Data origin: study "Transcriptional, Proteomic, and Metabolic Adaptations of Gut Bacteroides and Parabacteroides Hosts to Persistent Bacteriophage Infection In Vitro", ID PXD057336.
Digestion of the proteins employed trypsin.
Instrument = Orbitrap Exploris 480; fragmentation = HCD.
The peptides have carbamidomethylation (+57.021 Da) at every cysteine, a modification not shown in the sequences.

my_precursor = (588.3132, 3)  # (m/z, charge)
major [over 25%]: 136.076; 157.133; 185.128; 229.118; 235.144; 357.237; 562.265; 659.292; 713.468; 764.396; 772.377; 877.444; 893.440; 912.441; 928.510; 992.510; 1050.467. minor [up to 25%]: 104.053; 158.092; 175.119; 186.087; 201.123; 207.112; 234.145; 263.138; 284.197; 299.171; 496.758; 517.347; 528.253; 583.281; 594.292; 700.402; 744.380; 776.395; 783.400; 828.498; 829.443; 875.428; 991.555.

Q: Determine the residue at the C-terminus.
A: It is arginine (R).

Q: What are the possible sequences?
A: RAENGMIYDPVTIKR
Est. probability: 99%

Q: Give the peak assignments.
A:
| m/z | ion |
|---|---|
| 136.08 | imm(Y) |
| 713.47 | y6 |
| 659.29 | b6 |
| 357.24 | y6++ |
| 772.38 | b7 |
| 1050.47 | b9 |
| 991.56 | y8 |
| 517.35 | y4 |
| 528.25 | b5 |
| 158.09 | y1-NH3 |
| 828.50 | y7 |
| 104.05 | imm(M) |
| 175.12 | y1 |
| 744.38 | a7 |
Looks chimeric with: AIVEGINM(+15.99)VSK, 2+, precursor 588.82. Ions: b2 185.13, y2 234.15, b3 284.20, y5 594.29, y7 764.40, y8 893.44, y9 992.51